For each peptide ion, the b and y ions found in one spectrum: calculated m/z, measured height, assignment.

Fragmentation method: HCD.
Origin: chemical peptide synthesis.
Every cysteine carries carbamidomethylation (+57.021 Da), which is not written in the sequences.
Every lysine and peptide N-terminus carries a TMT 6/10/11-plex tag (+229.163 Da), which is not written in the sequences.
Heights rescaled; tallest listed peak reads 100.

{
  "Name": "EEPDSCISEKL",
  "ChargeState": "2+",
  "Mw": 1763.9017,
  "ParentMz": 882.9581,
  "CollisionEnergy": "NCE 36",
  "Mz": [359.213, 488.255, 489.360, 585.308, 618.402, 639.334, 700.335, 705.434, 787.367, 817.411, 818.518, 947.398, 978.549, 1060.482, 1065.581, 1147.514, 1180.608, 1276.557, 1277.661, 1406.703],
  "rel_int": [68.0, 100.0, 45.0, 4.0, 16.0, 1.0, 57.0, 36.0, 7.0, 22.0, 12.0, 16.0, 7.0, 12.0, 35.0, 7.0, 5.0, 12.0, 40.0, 7.0],
  "label": ["b1", "b2", "y2", "b3", "y3", "y9(2+)", "b4", "y4", "b5", "b10(2+)", "y5", "b6", "y6", "b7", "y7", "b8", "y8", "b9", "y9", "y10"]
}

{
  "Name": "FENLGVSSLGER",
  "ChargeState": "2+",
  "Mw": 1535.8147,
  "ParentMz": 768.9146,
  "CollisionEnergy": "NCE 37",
  "Mz": [175.119, 304.162, 361.183, 377.239, 474.267, 506.281, 561.299, 620.324, 648.331, 733.408, 790.430, 804.421, 889.498, 917.505, 976.530, 1031.548, 1063.562, 1160.591, 1176.646, 1233.668, 1362.710],
  "rel_int": [100.0, 5.0, 13.0, 47.0, 14.0, 56.0, 13.0, 70.0, 21.0, 39.0, 87.0, 50.0, 39.0, 24.0, 21.0, 45.0, 20.0, 38.0, 7.0, 8.0, 28.0],
  "label": ["y1", "y2", "y3", "b1", "y4", "b2", "y5", "b3", "y6", "b4", "b5", "y8", "b6", "y9", "b7", "y10", "b8", "y11", "b9", "b10", "b11"]
}

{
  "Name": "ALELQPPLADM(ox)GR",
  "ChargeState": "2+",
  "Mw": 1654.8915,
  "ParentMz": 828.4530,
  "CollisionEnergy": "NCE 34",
  "Mz": [175.119, 232.140, 301.207, 379.176, 414.291, 494.203, 543.334, 565.240, 656.418, 775.377, 784.477, 872.429, 881.529, 1000.488, 1091.666, 1113.572, 1162.703, 1242.615, 1277.730, 1355.699],
  "rel_int": [10.0, 9.0, 47.0, 28.0, 28.0, 1.0, 70.0, 1.0, 48.0, 3.0, 100.0, 21.0, 3.0, 1.0, 2.0, 3.0, 2.0, 2.0, 5.0, 1.0],
  "label": ["y1", "y2", "b1", "y3", "b2", "y4", "b3", "y5", "b4", "y7", "b5", "y8", "b6", "y9", "b8", "y10", "b9", "y11", "b10", "y12"]
}

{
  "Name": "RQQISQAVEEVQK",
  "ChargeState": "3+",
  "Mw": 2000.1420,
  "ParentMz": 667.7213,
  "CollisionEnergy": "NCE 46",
  "Mz": [193.639, 257.669, 321.698, 376.276, 378.240, 386.271, 421.756, 485.785, 504.334, 514.330, 521.304, 570.838, 603.403, 635.359, 642.388, 699.881, 732.445, 755.473, 813.444, 842.505, 861.488, 960.556, 970.563, 1031.593, 1041.600, 1140.669, 1269.711, 1398.754],
  "rel_int": [4.0, 11.0, 22.0, 65.0, 9.0, 16.0, 32.0, 100.0, 55.0, 19.0, 45.0, 14.0, 28.0, 15.0, 12.0, 4.0, 17.0, 6.0, 3.0, 22.0, 18.0, 4.0, 20.0, 3.0, 15.0, 3.0, 5.0, 4.0],
  "label": ["b1(2+)", "b2(2+)", "b3(2+)", "y1", "b4(2+)", "b1", "b5(2+)", "b6(2+)", "y2", "b2", "b7(2+)", "b8(2+)", "y3", "b9(2+)", "b3", "b10(2+)", "y4", "b4", "b12(2+)", "b5", "y5", "y6", "b6", "y7", "b7", "b8", "b9", "b10"]
}

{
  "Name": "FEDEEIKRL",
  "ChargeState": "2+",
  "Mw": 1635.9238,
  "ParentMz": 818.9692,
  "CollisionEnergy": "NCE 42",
  "Mz": [288.203, 377.239, 444.297, 506.281, 508.819, 566.332, 621.308, 645.461, 675.371, 750.351, 753.422, 758.545, 879.393, 887.588, 992.477, 1016.630, 1131.657, 1260.700, 1349.735],
  "rel_int": [15.0, 39.0, 3.0, 32.0, 20.0, 6.0, 100.0, 22.0, 10.0, 29.0, 13.0, 30.0, 57.0, 20.0, 20.0, 56.0, 22.0, 14.0, 21.0],
  "label": ["y2", "b1", "y5(2+)", "b2", "y6(2+)", "y7(2+)", "b3", "y3", "b7(2+)", "b4", "b8(2+)", "y4", "b5", "y5", "b6", "y6", "y7", "y8", "b7"]
}

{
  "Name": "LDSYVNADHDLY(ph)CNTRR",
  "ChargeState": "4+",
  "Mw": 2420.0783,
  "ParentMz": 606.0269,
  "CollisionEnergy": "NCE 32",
  "Mz": [175.119, 216.638, 343.254, 353.674, 438.852, 458.281, 475.189, 477.194, 500.873, 531.731, 538.887, 545.313, 546.311, 571.910, 589.245, 622.809, 657.774, 693.618, 708.377, 715.288, 749.663, 750.806, 807.445, 807.828, 857.362, 858.379, 921.488, 992.525, 1039.923, 1107.552],
  "rel_int": [15.0, 3.0, 4.0, 1.0, 25.0, 13.0, 3.0, 8.0, 12.0, 14.0, 21.0, 56.0, 13.0, 8.0, 31.0, 4.0, 48.0, 2.0, 100.0, 28.0, 4.0, 28.0, 25.0, 50.0, 9.0, 6.0, 8.0, 2.0, 3.0, 7.0],
  "label": ["y1", "y3(2+)", "b1", "y5(2+)", "y9(3+)", "b2", "y6(2+)", "y10(3+)", "y11(3+)", "y7(2+)", "y12(3+)", "b3", "y4", "y13(3+)", "y8(2+)", "b9(2+)", "y9(2+)", "y16(3+)", "b4", "y10(2+)", "b16(3+)", "y11(2+)", "b5", "y12(2+)", "y13(2+)", "b12(2+)", "b6", "b7", "y16(2+)", "b8"]
}

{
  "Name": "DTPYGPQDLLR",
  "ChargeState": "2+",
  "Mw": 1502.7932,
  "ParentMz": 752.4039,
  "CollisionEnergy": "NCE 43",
  "Mz": [175.119, 288.203, 345.197, 401.287, 446.245, 516.314, 644.373, 706.361, 741.425, 763.382, 798.447, 961.510, 988.494, 1058.563, 1103.521, 1159.611, 1329.689],
  "rel_int": [87.0, 11.0, 100.0, 81.0, 45.0, 6.0, 1.0, 26.0, 6.0, 33.0, 11.0, 7.0, 2.0, 17.0, 10.0, 14.0, 1.0],
  "label": ["y1", "y2", "b1", "y3", "b2", "y4", "y5", "b4", "y6", "b5", "y7", "y8", "b7", "y9", "b8", "y10", "b10"]
}

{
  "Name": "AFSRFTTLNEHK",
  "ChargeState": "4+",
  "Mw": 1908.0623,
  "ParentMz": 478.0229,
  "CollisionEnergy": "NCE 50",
  "Mz": [257.171, 301.207, 346.208, 376.276, 419.742, 435.256, 448.276, 470.266, 485.780, 513.335, 520.790, 535.308, 536.303, 577.332, 634.353, 642.377, 691.409, 756.420, 767.404, 970.552, 1040.573],
  "rel_int": [16.0, 39.0, 23.0, 100.0, 2.0, 1.0, 27.0, 5.0, 2.0, 16.0, 5.0, 15.0, 5.0, 2.0, 3.0, 2.0, 2.0, 3.0, 2.0, 3.0, 2.0],
  "label": ["y2(2+)", "b1", "b4(2+)", "y1", "b5(2+)", "y5(2+)", "b2", "b6(2+)", "y6(2+)", "y2", "b7(2+)", "b3", "y7(2+)", "b8(2+)", "b9(2+)", "y3", "b4", "y4", "b11(2+)", "y6", "b7"]
}

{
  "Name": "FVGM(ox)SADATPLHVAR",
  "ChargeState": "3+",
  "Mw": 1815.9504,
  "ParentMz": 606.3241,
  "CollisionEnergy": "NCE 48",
  "Mz": [175.119, 241.645, 246.156, 298.187, 345.224, 346.714, 377.239, 476.307, 482.283, 533.328, 595.367, 680.364, 692.420, 767.396, 793.468, 864.505, 953.460, 979.532],
  "rel_int": [26.0, 14.0, 13.0, 2.0, 19.0, 3.0, 57.0, 39.0, 26.0, 100.0, 12.0, 17.0, 39.0, 6.0, 3.0, 5.0, 3.0, 4.0],
  "label": ["y1", "y4(2+)", "y2", "y5(2+)", "y3", "y6(2+)", "b1", "b2", "y4", "b3", "y5", "b4", "y6", "b5", "y7", "y8", "b7", "y9"]
}

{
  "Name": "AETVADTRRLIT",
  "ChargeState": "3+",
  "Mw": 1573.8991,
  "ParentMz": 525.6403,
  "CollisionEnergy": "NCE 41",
  "Mz": [120.066, 233.150, 301.207, 329.722, 380.245, 430.250, 502.335, 522.812, 531.298, 537.293, 573.336, 630.366, 637.857, 701.403, 759.484, 816.430],
  "rel_int": [14.0, 3.0, 18.0, 50.0, 98.0, 53.0, 7.0, 3.0, 100.0, 6.0, 5.0, 42.0, 3.0, 20.0, 3.0, 93.0],
  "label": ["y1", "y2", "b1", "y5(2+)", "y6(2+)", "b2", "y4", "y9(2+)", "b3", "b8(2+)", "y10(2+)", "b4", "y11(2+)", "b5", "y6", "b6"]
}

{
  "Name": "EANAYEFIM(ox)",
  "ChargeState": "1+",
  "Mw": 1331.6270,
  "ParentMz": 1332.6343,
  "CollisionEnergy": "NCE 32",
  "Mz": [166.053, 279.137, 359.213, 426.206, 430.250, 544.293, 615.330, 778.393, 907.436, 1054.504, 1167.588],
  "rel_int": [2.0, 2.0, 14.0, 1.0, 12.0, 31.0, 49.0, 46.0, 100.0, 80.0, 30.0],
  "label": ["y1", "y2", "b1", "y3", "b2", "b3", "b4", "b5", "b6", "b7", "b8"]
}

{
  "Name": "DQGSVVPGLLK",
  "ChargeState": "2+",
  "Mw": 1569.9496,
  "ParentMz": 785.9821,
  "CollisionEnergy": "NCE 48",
  "Mz": [345.197, 376.276, 473.256, 489.360, 530.277, 602.444, 617.309, 659.465, 716.378, 756.518, 815.446, 855.586, 969.520],
  "rel_int": [67.0, 43.0, 24.0, 18.0, 29.0, 5.0, 100.0, 6.0, 45.0, 31.0, 14.0, 2.0, 3.0],
  "label": ["b1", "y1", "b2", "y2", "b3", "y3", "b4", "y4", "b5", "y5", "b6", "y6", "b8"]
}

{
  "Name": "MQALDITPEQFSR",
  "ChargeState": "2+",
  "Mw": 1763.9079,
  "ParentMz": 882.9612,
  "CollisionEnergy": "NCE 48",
  "Mz": [175.119, 262.151, 361.211, 409.219, 489.269, 537.278, 560.306, 673.390, 763.373, 788.417, 901.501, 977.505, 1002.549, 1092.532],
  "rel_int": [53.0, 14.0, 93.0, 13.0, 92.0, 19.0, 61.0, 23.0, 17.0, 100.0, 8.0, 17.0, 4.0, 4.0],
  "label": ["y1", "y2", "b1", "y3", "b2", "y4", "b3", "b4", "y6", "b5", "b6", "y8", "b7", "y9"]
}